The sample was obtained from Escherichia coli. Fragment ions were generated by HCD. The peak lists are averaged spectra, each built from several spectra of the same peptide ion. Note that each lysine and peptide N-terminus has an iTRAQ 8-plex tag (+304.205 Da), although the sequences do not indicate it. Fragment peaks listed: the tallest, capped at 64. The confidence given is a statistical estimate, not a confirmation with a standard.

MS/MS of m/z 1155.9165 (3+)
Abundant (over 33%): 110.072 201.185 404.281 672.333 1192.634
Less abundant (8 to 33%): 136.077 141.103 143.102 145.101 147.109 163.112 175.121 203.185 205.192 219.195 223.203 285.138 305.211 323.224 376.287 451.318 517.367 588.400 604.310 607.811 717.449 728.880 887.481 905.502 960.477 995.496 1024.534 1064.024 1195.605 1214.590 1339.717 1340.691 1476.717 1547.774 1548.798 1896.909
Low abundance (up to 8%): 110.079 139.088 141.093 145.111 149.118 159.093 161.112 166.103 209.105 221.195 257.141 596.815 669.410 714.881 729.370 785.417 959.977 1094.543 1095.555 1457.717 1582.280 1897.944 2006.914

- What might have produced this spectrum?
  #1 VLAEMGHGDEIIFSDAHFPAHSMGPQVIR, 0.99

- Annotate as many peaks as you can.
  175.121: y1, 669.410: y6, 887.481: y8, 1024.534: y9, 1095.555: y10, 1192.634: y11, 596.815: y11^2+, 1339.717: y12, 1476.717: y13, 1547.774: y14, 1896.909: y17, 404.281: b1, 517.367: b2, 588.400: b3, 717.449: b4, 905.502: b6, 1214.590: b9, 607.811: b9^2+, 672.333: b10^2+, 728.880: b11^2+, 785.417: b12^2+, 959.977: b15^2+, 995.496: b16^2+, 1064.024: b17^2+, 376.287: a1, 209.105: int. AH, 257.141: int. HF-CO, 285.138: int. HF, 110.072: immonium H, 305.211: cleaved tag, 729.370: b11^2+ 13C, 1548.798: y14 13C

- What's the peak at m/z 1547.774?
  m/z: 1547.774 | Ion: y14 | Description: the last 14 residues (AHFPAHSMGPQVIR), charge 1+

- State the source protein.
  L-fucose mutarotase (fucU, P0AEN8), residues 16 to 44.

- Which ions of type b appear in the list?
  b1, b2, b3, b4, b6, b9, b10, b11, b12, b15, b16 and b17.

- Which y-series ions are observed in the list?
  y1, y6, y8, y9, y10, y11, y12, y13, y14 and y17.